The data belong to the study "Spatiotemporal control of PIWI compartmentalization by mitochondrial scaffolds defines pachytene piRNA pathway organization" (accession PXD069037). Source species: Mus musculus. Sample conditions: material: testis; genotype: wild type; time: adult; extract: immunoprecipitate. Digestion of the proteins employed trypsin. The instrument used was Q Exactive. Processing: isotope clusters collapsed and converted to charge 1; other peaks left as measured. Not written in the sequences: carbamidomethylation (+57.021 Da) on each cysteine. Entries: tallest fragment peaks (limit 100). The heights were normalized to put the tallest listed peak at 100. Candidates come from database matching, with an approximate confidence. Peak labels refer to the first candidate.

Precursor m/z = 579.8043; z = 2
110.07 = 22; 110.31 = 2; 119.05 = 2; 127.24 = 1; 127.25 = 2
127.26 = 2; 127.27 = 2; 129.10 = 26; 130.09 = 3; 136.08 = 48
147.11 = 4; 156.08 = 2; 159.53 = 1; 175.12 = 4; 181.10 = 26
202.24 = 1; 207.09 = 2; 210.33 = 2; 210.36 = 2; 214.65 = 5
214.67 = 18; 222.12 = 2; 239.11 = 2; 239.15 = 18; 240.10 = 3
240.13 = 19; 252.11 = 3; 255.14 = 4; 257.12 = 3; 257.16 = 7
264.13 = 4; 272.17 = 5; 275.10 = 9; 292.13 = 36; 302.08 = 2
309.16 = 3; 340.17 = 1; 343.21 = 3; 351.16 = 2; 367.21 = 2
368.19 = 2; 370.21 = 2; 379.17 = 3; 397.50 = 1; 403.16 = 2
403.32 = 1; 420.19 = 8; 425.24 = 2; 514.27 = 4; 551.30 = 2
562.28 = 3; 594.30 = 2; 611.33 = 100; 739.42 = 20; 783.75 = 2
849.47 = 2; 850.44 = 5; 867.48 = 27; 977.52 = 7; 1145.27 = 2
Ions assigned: y1 (175.12); y2 (272.17); y3 (343.21); y5 (514.27); y6 (611.33); y7 (739.42); y7++ (370.21); y8 (867.48); b2 (292.13); b3 (420.19); y2-NH3 (255.14); y6-NH3 (594.30); y8-NH3 (850.44); b2-NH3 (275.10); b3-NH3 (403.16); a2 (264.13); int QQ (257.12); int QK (257.16); Y immonium (136.08)
Best hit: YQQKPGNAPR
Estimated probability: 99%
Other contenders: nothing close
Modifications: none
Matched intensity: 58%
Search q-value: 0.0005
Precursor neutral mass: 1157.594 Da
Termini: one end was not made by the enzyme
Residues whose order the peaks leave open: Y1-Q2, G6-N7